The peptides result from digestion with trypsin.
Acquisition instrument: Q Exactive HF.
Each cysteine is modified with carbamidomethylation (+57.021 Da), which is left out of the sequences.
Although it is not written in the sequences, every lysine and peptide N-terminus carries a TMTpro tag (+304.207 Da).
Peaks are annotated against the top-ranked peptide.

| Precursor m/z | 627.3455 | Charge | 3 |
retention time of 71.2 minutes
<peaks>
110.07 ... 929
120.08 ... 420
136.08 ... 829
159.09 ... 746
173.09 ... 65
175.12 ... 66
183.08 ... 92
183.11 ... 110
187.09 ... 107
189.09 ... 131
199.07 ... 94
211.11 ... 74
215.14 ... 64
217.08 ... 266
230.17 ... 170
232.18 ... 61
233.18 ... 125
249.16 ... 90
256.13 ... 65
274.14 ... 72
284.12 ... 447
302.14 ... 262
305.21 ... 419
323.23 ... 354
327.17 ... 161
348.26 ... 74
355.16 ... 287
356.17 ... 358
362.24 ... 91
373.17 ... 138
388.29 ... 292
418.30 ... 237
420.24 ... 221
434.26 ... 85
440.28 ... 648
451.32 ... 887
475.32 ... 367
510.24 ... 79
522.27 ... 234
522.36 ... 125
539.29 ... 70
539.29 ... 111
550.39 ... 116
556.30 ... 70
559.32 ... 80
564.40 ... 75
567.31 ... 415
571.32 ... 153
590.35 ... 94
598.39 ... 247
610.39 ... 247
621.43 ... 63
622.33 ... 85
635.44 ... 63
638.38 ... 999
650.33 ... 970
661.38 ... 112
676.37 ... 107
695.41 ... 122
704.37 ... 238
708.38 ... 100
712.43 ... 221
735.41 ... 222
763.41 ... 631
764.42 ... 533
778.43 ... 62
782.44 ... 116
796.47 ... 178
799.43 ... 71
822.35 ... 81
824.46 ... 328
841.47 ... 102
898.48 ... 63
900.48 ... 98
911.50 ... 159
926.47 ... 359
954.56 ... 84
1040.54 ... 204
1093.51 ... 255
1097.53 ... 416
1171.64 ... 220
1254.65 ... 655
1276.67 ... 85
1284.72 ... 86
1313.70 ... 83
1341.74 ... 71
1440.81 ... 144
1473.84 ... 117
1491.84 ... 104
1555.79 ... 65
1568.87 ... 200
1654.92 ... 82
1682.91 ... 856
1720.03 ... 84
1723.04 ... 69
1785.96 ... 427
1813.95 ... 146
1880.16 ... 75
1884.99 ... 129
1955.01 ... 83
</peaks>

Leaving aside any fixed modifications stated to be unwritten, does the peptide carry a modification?
No, none to report.

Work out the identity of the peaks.
451.32 y1 +K | 598.39 y2 +F | 712.43 y3 +N | 841.47 y4 +E | 954.56 y5 +L | 559.32 y6²⁺ +Y | 362.24 b1 +G | 522.27 b2 +C | 650.33 b3 +Q | 763.41 b4 +I | 926.47 b5 +Y | 695.41 y3-NH3 | 1341.74 y8-NH3 | 622.33 a3 | 735.41 a4 | 898.48 a5 | 120.08 imm. F | 136.08 imm. Y | 305.21 cleaved tag

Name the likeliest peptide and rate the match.
#1 GCQIYLENFK: 99%